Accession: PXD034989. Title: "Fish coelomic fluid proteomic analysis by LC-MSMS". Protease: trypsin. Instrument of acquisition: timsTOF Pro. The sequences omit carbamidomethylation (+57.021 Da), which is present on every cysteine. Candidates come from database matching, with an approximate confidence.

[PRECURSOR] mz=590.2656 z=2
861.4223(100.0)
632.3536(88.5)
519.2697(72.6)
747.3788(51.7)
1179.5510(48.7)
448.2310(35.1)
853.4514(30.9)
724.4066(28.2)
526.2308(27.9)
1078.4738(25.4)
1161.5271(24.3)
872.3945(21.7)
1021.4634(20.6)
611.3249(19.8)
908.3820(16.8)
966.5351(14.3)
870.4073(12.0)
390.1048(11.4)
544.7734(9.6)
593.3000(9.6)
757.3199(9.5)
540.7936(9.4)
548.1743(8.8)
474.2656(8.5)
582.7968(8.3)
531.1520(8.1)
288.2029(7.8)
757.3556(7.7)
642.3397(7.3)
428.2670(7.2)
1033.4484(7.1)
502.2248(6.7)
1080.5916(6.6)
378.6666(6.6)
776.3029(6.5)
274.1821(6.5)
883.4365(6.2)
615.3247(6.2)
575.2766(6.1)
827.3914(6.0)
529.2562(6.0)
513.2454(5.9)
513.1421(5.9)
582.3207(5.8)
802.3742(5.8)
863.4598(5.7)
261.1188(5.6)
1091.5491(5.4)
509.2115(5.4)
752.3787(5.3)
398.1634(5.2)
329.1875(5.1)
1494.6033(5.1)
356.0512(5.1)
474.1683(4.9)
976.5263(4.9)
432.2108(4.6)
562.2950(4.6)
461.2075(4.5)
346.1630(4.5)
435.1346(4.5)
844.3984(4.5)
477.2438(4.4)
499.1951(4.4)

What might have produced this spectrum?
TGCNDLACLR, very strong

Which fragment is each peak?
288.2029 [y_2], 448.2310 [y_3], 519.2697 [y_4], 632.3536 [y_5], 747.3788 [y_6], 861.4223 [y_7], 1078.4738 [y_9], 548.1743 [b_5], 615.3247 [y_5-NH3], 844.3984 [y_7-NH3], 502.2248 [y_8-H2O++], 531.1520 [b_5-NH3], 390.1048 [internal CND]

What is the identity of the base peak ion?
The ion observed at m/z 861.4223 is y_7. It represents the last 7 residues (NDLACLR), charge 1+.

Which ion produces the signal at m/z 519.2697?
The peak at m/z 519.2697 is assigned to y_4, which represents the last 4 residues (ACLR), charge 1+.

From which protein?
Carboxylic ester hydrolase (si:ch211-71n6.4, A0A8C7PAC4, Oncorhynchus mykiss), residues 312 to 321 (other genes whose proteins hold it: 2).

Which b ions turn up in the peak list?
b5.